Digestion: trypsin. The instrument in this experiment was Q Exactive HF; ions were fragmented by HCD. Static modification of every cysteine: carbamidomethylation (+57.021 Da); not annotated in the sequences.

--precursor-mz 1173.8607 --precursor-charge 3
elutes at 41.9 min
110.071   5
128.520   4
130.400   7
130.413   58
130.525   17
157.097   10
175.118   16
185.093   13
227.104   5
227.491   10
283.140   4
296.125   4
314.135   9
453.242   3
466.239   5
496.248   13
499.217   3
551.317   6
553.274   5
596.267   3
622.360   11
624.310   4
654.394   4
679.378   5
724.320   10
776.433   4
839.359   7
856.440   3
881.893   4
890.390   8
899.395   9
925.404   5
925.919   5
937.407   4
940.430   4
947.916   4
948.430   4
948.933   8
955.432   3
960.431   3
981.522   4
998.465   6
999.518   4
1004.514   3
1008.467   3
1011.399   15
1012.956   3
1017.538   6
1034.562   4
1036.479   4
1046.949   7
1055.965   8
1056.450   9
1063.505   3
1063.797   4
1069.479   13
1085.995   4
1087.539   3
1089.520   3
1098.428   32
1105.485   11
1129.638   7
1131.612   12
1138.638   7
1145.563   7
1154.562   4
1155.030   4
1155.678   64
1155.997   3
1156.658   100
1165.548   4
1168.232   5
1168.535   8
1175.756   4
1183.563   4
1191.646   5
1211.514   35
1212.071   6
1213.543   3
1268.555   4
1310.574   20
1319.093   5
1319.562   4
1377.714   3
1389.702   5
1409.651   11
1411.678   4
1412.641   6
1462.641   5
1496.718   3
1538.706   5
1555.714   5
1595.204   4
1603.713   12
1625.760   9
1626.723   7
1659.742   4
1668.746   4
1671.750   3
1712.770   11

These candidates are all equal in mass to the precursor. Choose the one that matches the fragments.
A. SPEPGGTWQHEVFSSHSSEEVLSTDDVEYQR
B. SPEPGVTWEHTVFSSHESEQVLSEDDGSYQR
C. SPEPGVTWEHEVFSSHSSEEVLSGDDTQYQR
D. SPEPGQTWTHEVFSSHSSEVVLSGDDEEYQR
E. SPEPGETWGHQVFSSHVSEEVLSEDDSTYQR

D; SPEPGQTWTHEVFSSHSSEVVLSGDDEEYQR. Matched b and y ions per candidate: 8 for A, 7 for B, 9 for C, 25 for D and 7 for E.

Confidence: 99%
Fragment ions:
y(1) 175.12
y(3) 466.24
y(5) 724.32
y(6) 839.36
y(8) 1011.40
y(9) 1098.43
y(10) 1211.51
y(11) 1310.57
y(12) 1409.65
y(13) 1538.71
y(14) 1625.76
y(15) 1712.77
y(16)^2 925.40
y(19)^2 1086.00
y(22)^2 1268.56
y(23)^2 1319.09
y(25)^2 1462.64
y(28)^2 1603.71
y(28)^3 1069.48
b(2) 185.09
b(3) 314.14
b(6) 596.27
b(17)^2 947.92
b(19)^2 1055.97
b(20)^2 1105.49
b(21)^2 1155.03
y(17)-NH3^2 960.43
y(28)-NH3^2 1595.20
y(29)-NH3^2 1659.74
b(3)-H2O 296.13
b(19)-H2O^2 1046.95
a(2) 157.10
internal PGQ 283.14
imm H 110.07